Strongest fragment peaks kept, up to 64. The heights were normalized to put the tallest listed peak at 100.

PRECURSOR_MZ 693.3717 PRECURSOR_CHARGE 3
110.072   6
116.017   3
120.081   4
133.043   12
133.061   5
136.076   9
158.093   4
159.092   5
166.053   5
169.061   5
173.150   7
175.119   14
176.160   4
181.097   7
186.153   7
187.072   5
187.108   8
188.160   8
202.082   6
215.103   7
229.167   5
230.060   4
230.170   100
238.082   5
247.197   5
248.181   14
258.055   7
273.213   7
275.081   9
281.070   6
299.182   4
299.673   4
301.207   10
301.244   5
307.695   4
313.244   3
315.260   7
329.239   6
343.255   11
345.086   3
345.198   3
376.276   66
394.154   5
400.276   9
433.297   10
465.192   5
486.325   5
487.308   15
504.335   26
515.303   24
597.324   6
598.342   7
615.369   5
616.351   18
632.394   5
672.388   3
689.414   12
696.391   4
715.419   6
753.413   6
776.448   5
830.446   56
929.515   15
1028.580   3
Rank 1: [TMT6plex]-IGDTVDVVC[Carbamidomethyl]NSGQQK[TMT6plex]
Confidence in the match: 0.99
Competing matches: nothing close
Modified residues: a TMT 6/10/11-plex tag on the N-terminus, carbamidomethylation on C9 and a TMT 6/10/11-plex tag on K15; Calculated mass: 2077.0879 Da; Error: +2.6 ppm; Intensity explained: 66%; Backbone bonds with an ion: 13 of 14; Protein: 60S ribosomal protein L21 (EMIHUDRAFT_436239, R1DTA2); Protein positions: 42-56; Organism: Emiliania huxleyi; Observed mass: 2077.093 Da; Residues the ladder does not order: C9-N10
Annotation:
m/z 376.276: y1 +K[TMT6plex]
m/z 504.335: y2 +Q
m/z 632.394: y3 +Q
m/z 689.414: y4 +G
m/z 776.448: y5 +S
m/z 343.255: b1 +[TMT6plex]-I
m/z 400.276: b2 +G
m/z 515.303: b3 +D
m/z 616.351: b4 +T
m/z 715.419: b5 +V
m/z 830.446: b6 +D
m/z 929.515: b7 +V
m/z 1028.580: b8 +V
m/z 486.325: y2-H2O
m/z 615.369: y3-NH3
m/z 672.388: y4-NH3
m/z 598.342: b4-H2O
m/z 315.260: a1
m/z 487.308: a3
m/z 187.108: VD-CO internal
m/z 202.082: NS internal
m/z 215.103: VD internal
m/z 275.081: C[Carbamidomethyl]N internal
m/z 133.043: immonium C(cam)
m/z 230.170: whole tag

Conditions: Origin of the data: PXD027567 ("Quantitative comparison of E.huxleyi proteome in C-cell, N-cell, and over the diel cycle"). The sample originates from Emiliania huxleyi. Enzyme used for proteolysis: trypsin. Spectra were acquired by HCD fragmentation; the instrument was Q Exactive HF.